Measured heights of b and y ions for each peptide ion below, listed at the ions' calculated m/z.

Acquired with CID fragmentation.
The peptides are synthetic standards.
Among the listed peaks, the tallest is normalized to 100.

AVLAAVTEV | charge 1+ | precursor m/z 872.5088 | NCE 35
355.234	5	b4
426.271	14	b5
518.282	3	y5
525.340	40	b6
589.319	3	y6
626.387	23	b7
702.403	5	y7
755.430	100	b8

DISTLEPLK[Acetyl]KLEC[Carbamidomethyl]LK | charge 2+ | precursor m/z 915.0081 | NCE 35
417.198	1	b4
420.228	4	y3
530.282	2	b5
549.270	4	y4
585.849	9	y9^2
650.371	3	y10^2
659.325	4	b6
662.354	8	y5
706.913	3	y11^2
757.437	9	y12^2
790.449	11	y6
800.953	22	y13^2
841.955	1	b14^2
857.495	13	y14^2
869.461	3	b8
960.555	6	y7
1039.567	3	b9
1073.639	2	y8
1170.692	100	y9
1280.746	5	b11
1299.734	29	y10
1409.789	9	b12
1412.818	6	y11
1513.866	2	y12
1569.819	2	b13
1600.898	2	y13
1682.903	2	b14

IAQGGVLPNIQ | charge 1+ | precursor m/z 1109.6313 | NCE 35
370.208	1	b4
471.256	98	y4
526.298	10	b6
584.340	35	y5
639.382	34	b7
736.435	2	b8
740.430	2	y7
797.452	11	y8
850.478	19	b9
925.510	13	y9
963.562	100	b10

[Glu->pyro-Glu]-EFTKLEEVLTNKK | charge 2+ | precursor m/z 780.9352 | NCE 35
259.108	2	b2
275.208	5	y2
360.155	3	b3
389.251	9	y3
430.213	1	b7^2
488.250	7	b4
490.298	30	y4
536.290	2	b9^2
537.314	5	y9^2
586.814	6	b10^2
601.334	70	b5
603.382	39	y5
651.885	23	y11^2
702.451	39	y6
707.882	4	b12^2
725.419	2	y12^2
730.377	24	b6
831.493	48	y7
859.420	18	b7
958.488	25	b8
960.536	100	y8
1071.572	25	b9
1073.620	82	y9
1172.620	9	b10
1201.715	4	y10
1286.663	10	b11
1414.758	28	b12

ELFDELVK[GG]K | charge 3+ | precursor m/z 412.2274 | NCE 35
147.113	6	y1
195.129	12	y2^2
243.134	2	b2
244.663	25	y3^2
301.205	28	y4^2
365.727	24	y5^2
389.251	8	y2
390.202	3	b3
423.240	72	y6^2
488.319	14	y3
496.774	100	y7^2
601.403	4	y4
634.272	3	b5
730.446	3	y5
747.356	1	b6

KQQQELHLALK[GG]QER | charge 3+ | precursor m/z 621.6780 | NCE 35
257.161	2	b2
304.162	5	y2
337.683	2	y4^2
378.206	2	b6^2
385.219	2	b3
394.225	5	y5^2
429.743	10	y6^2
432.220	41	y3
446.735	60	b7^2
486.285	21	y7^2
503.277	36	b8^2
513.278	6	b4
538.796	52	b9^2
554.815	41	y8^2
595.338	20	b10^2
611.357	36	y9^2
642.321	16	b5
674.358	34	y4
675.878	14	y10^2
716.407	21	b11^2
739.907	7	y11^2
755.405	25	b6
780.436	10	b12^2
787.442	47	y5
803.937	22	y12^2
844.958	10	b13^2
858.479	100	y6
867.966	64	y13^2
892.464	17	b7
971.563	45	y7
1005.548	4	b8
1076.585	2	b9
1108.622	6	y8
1189.669	1	b10

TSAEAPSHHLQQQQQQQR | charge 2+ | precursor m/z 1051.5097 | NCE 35
431.236	5	y3
459.707	3	b9^2
460.204	3	b5
559.295	5	y4
644.289	4	b7
687.353	13	y5
729.869	20	y11^2
772.366	2	b14^2
773.385	6	y12^2
781.348	18	b8
815.412	18	y6
821.911	100	y13^2
857.430	94	y14^2
900.425	8	b16^2
918.406	22	b9
921.951	11	y15^2
943.470	31	y7
957.470	20	y16^2
964.454	4	b17^2
1000.986	4	y17^2
1031.490	22	b10
1071.529	47	y8
1159.549	18	b11
1184.613	51	y9
1287.608	9	b12
1321.672	68	y10
1415.666	10	b13
1458.731	9	y11
1543.725	6	b14
1545.763	8	y12
1642.816	17	y13
1671.783	5	b15
1799.842	4	b16
1927.901	6	b17

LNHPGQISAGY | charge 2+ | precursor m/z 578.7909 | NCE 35
182.081	24	y1
228.134	6	b2
239.103	54	y2
310.140	18	y3
365.193	25	b3
397.172	32	y4
424.225	3	b8^2
459.743	20	b9^2
462.246	3	b4
465.227	12	y9^2
488.254	48	b10^2
510.256	26	y5
519.267	7	b5
522.249	7	y10^2
638.314	3	y6
647.326	38	b6
695.336	7	y7
760.410	100	b7
792.389	47	y8
847.442	53	b8
918.479	78	b9
929.448	8	y9
975.501	44	b10
1043.490	2	y10

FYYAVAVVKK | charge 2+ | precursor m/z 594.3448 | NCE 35
275.208	3	y2
311.139	23	b2
374.276	5	y3
439.279	20	y8^2
473.345	9	y4
474.202	15	b3
521.292	10	b9^2
544.382	26	y5
545.239	16	b4
643.450	28	y6
644.308	13	b5
714.487	38	y7
715.345	18	b6
814.413	7	b7
877.551	100	y8
913.482	6	b8
1040.614	5	y9
1041.577	4	b9

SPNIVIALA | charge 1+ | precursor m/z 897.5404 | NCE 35
412.219	2	b4
511.287	8	b5
624.372	13	b6
695.409	34	b7
808.493	100	b8
810.508	3	y8

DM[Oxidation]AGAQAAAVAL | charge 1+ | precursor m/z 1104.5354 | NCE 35
590.224	2	b6
643.377	2	y7
661.261	4	b7
714.414	3	y8
732.298	8	b8
803.335	18	b9
902.404	100	b10
973.441	69	b11

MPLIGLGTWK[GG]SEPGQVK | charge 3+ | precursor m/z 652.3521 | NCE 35
229.101	3	b2
246.181	3	y2
264.661	2	y5^2
342.185	25	b3
374.240	3	y3
431.261	3	y4
455.269	22	b4
493.767	21	y8^2
512.290	5	b5
528.314	92	y5
586.807	15	y9^2
606.334	7	b10^2
625.374	15	b6
637.330	10	y10^2
657.357	4	y6
665.841	7	y11^2
682.396	4	b7
714.371	13	b12^2
722.383	8	y12^2
744.389	76	y7
750.894	58	y13^2
762.898	4	b13^2
783.443	9	b8
791.408	1	b14^2
807.436	55	y14^2
855.438	15	b15^2
863.978	59	y15^2
904.972	10	b16^2
912.504	100	y16^2
969.523	11	b9
986.527	15	y8

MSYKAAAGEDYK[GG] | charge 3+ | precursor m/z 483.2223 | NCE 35
219.080	6	b2
261.156	16	y1
270.127	1	y3^2
326.660	2	b6^2
334.648	1	y4^2
362.178	5	b7^2
363.159	4	y5^2
390.689	6	b8^2
398.677	5	y6^2
424.219	19	y2
434.196	2	y7^2
455.210	12	b9^2
469.714	3	y8^2
510.238	2	b4
512.724	20	b10^2
533.762	2	y9^2
539.246	10	y3
581.275	3	b5
594.255	6	b11^2
615.293	41	y10^2
652.312	6	b6
658.810	100	y11^2
668.289	12	y4
723.349	7	b7
725.310	7	y5
780.371	2	b8
796.347	5	y6
909.413	1	b9
1024.440	3	b10

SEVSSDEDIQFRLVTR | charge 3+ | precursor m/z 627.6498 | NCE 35
217.082	11	b2
316.150	6	b3
403.182	2	b4
460.277	1	y7^2
516.819	1	y8^2
574.333	2	y9^2
605.241	4	b6
638.854	2	y10^2
696.367	9	y11^2
697.315	2	b12^2
739.884	20	y12^2
783.400	79	y13^2
832.934	100	y14^2